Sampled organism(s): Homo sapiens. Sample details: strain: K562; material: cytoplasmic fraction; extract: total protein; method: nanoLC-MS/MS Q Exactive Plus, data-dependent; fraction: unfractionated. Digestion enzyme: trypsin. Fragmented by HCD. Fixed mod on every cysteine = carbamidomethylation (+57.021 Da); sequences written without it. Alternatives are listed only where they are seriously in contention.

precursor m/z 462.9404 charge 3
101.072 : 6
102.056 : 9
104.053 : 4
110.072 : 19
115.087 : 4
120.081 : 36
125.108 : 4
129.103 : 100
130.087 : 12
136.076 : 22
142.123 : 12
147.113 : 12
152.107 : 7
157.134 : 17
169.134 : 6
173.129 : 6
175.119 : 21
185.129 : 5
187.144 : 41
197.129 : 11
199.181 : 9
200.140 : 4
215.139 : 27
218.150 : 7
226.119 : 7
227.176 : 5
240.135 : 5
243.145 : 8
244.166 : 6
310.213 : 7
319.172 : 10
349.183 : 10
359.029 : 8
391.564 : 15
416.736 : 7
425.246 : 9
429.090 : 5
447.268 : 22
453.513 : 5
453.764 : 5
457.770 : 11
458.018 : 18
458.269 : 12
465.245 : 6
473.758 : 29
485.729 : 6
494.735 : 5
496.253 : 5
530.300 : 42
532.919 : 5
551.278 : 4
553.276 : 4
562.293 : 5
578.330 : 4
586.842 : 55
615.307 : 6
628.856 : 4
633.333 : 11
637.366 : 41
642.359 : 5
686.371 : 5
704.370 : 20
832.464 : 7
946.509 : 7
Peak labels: y1 +R = 175.119, y3 +GS = 319.172, y4 +K = 447.268, y5 +D = 562.293, y6 +A = 633.333, y7 +A = 704.370, y8 +K = 832.464, y8++ = 416.736, y9 +N = 946.509, y9++ = 473.758, y10++ +L = 530.300, y11++ +L = 586.842, y11+++ = 391.564, y12++ +T = 637.366, y12+++ = 425.246, b2 +LT = 215.139, y9-NH3++ = 465.245, y11-NH3++ = 578.330, y12-NH3++ = 628.856, b2-H2O = 197.129, b3-H2O = 310.213, a2 = 187.144, internal LL-CO = 199.181, internal KA = 200.140, internal LL = 227.176, internal NK = 243.145
Proposed peptides:
* LTLLNKAADKGSR	0.99
Mods: none; Molecular formula: C59H107N19O19; Calculated monoisotopic mass: 1385.7991 Da; Explained intensity: 50%; Protein match: Zinc finger CCCH domain-containing protein 18 (ZC3H18, Q86VM9); Neutral mass: 1385.799 Da